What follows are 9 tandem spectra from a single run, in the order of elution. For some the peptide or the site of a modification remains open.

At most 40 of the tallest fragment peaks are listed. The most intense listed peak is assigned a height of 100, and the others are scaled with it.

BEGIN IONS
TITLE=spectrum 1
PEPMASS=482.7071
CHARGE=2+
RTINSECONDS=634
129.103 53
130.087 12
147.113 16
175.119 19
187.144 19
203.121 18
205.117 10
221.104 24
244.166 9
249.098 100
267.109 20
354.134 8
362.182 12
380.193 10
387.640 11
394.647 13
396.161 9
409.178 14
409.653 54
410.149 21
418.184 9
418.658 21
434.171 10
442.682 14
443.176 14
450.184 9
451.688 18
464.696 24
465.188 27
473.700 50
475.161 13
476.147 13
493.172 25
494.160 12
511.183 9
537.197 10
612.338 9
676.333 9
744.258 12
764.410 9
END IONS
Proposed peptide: EHIDTSPK + a calcium ion in place of two protons (+37.947 Da) (site open) (prob. 0.90)
Explained peaks: y1 at 147.113 | y2 at 244.166 | y7++ at 418.184 | b2 at 267.109 | b3 at 380.193 | b7++ at 409.653 | y1-H2O at 129.103 | y1-NH3 at 130.087 | y7-H2O++ at 409.178 | b2-H2O at 249.098 | b3-H2O at 362.182 | p-H2O++ at 473.700

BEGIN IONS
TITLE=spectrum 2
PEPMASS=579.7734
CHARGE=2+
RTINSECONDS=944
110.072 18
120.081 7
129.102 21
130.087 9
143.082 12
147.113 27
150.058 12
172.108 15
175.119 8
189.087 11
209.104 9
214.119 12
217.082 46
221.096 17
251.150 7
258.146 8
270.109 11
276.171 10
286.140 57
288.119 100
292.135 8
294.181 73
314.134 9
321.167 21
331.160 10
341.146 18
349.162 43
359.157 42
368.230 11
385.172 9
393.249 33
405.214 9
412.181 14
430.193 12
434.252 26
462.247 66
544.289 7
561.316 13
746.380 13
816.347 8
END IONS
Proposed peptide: AASLNETGSAHT (prob. 0.55); else none of these (prob. 0.45)
Explained peaks: y8 at 816.347 | b2 at 143.082 | imm(H) at 110.072

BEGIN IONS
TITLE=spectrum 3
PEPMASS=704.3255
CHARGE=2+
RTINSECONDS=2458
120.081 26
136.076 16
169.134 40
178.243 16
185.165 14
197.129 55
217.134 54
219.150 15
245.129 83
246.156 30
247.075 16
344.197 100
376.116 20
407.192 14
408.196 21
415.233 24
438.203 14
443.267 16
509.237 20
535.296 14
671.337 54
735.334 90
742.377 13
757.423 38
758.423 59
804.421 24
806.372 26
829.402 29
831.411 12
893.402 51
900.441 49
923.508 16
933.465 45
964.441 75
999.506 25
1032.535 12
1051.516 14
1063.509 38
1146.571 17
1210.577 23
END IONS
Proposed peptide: MDEVEVTSEVNR (prob. 0.85); else none of these (prob. 0.15)
Modifications: none | Formula: C56H94N16O24S | Theoretical neutral mass: 1406.6348 Da | Backbone bonds with an ion: 4 of 11 | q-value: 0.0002 | Specificity: one end was not made by the enzyme
Explained peaks: y7 at 804.421 | y8 at 933.465 | y9 at 1032.535 | b2 at 247.075 | b3 at 376.116

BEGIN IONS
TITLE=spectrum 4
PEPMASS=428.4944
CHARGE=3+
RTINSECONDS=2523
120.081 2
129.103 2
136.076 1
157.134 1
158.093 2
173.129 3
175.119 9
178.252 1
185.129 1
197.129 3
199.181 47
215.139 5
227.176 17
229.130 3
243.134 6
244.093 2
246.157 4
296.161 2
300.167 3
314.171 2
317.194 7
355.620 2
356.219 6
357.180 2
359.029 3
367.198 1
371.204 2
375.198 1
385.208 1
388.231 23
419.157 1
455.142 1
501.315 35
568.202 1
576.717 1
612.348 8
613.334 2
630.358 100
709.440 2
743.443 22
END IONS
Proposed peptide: MQEFGYDEAR + a calcium ion in place of two protons (+37.947 Da) (site open) (prob. 0.40); else none of these (prob. 0.60)
Explained peaks: y1 at 175.119 | y2 at 246.157 | y3 at 375.198 | y9++ at 576.717 | y1-NH3 at 158.093 | y2-NH3 at 229.130 | y9-NH3++ at 568.202 | imm(F) at 120.081 | imm(Y) at 136.076

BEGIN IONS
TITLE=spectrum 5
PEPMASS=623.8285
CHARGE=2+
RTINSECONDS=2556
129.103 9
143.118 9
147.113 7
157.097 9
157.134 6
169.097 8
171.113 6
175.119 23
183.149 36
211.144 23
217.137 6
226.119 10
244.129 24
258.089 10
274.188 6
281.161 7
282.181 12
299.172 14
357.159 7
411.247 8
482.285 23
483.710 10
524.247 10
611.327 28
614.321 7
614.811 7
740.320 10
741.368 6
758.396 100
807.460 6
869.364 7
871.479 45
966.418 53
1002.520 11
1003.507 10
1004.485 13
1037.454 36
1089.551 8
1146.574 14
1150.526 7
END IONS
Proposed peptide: VGSMIFEAHVR picked at isotope +1 (prob. 0.99)
Modifications: none | Formula: C55H88N16O15S | Theoretical neutral mass: 1244.6336 Da | Backbone bonds with an ion: 10 of 10 | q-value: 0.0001
Explained peaks: y1 at 175.119 | y2 at 274.188 | y3 at 411.247 | y4 at 482.285 | y5 at 611.327 | y6 at 758.396 | y7 at 871.479 | y8 at 1002.520 | y9 at 1089.551 | y10 at 1146.574 | b2 at 157.097 | b3 at 244.129 | y6-NH3 at 741.368 | b3-H2O at 226.119 | b4-H2O at 357.159 | a2 at 129.103 | p-H2O++ at 614.321 | p-NH3++ at 614.811

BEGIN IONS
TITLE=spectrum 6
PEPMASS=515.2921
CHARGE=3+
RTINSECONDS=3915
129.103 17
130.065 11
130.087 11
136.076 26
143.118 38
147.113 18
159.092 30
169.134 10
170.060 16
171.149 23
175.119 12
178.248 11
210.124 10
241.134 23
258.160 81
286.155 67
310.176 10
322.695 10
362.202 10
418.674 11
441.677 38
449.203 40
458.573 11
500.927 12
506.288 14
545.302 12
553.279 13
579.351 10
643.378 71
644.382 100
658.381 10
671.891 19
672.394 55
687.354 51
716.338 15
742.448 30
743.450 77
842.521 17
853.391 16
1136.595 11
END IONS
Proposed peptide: KIQEALMAIQLER picked at isotope +1 (prob. 0.35); else KIQ(+0.98)EALMAIQLER (prob. 0.10); else none of these (prob. 0.55)
Either deamidation, or the instrument picked a heavier isotope.
Explained peaks (top candidate): y1 at 175.119 | y4 at 545.302 | y5 at 658.381 | y2-H2O at 286.155

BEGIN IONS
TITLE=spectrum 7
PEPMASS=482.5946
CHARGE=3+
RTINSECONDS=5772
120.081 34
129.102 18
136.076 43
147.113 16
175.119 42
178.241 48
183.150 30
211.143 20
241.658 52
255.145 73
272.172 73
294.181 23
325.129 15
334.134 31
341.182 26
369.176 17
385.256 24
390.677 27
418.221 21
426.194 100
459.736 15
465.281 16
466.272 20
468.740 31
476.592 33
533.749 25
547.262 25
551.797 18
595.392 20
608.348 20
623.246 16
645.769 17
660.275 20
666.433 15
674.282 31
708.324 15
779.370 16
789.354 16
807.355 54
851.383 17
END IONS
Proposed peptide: ETLGVELALPLPR with a calcium ion in place of two protons (+37.947 Da) (unlocalised) (prob. 0.90)
Explained peaks: y1 at 175.119 | y2 at 272.172 | y3 at 385.256 | y4++ at 241.658 | y5 at 595.392 | y6 at 666.433 | y10++ at 551.797 | y11++ at 608.348 | b8 at 851.383 | y2-NH3 at 255.145 | y4-NH3 at 465.281 | p-H2O+++ at 476.592

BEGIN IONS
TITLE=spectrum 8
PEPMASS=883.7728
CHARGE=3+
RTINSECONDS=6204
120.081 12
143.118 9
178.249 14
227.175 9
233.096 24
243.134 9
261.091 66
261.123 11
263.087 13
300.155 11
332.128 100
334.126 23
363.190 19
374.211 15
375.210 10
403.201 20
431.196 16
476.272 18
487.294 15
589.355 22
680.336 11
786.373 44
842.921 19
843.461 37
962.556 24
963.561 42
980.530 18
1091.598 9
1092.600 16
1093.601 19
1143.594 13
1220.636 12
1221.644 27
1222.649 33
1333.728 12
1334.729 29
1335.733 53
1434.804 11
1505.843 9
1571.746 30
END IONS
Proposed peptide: FGGEEFALILPDTDYHGALQVAER picked at isotope +1 (prob. 0.90)
Modifications: none | Formula: C120H178N30O38 | Theoretical neutral mass: 2647.2918 Da | Backbone bonds with an ion: 6 of 23 | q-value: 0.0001
Explained peaks: y8 at 843.461 | y9 at 980.530 | y10 at 1143.594 | y12++ at 680.336 | y14 at 1571.746 | y14++ at 786.373 | y15++ at 842.921 | VAE internal at 300.155 | imm(F) at 120.081

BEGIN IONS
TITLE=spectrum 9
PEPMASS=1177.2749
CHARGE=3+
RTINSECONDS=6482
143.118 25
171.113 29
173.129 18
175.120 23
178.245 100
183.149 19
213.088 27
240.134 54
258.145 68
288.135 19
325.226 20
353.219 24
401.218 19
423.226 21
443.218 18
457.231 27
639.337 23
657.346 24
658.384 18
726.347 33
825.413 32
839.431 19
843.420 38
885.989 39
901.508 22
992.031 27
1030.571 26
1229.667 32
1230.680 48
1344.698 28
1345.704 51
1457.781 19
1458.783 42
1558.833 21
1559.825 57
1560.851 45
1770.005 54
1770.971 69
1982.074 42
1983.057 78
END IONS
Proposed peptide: none found

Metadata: The analysed material came from Moorella thermoacetica ATCC 39073. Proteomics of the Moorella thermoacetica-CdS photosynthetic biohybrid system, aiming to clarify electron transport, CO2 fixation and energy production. Experimental condition: strain: ATCC 39073. Proteins were subjected to digestion with trypsin. MS2 spectra: HCD, acquired on Orbitrap Fusion Lumos.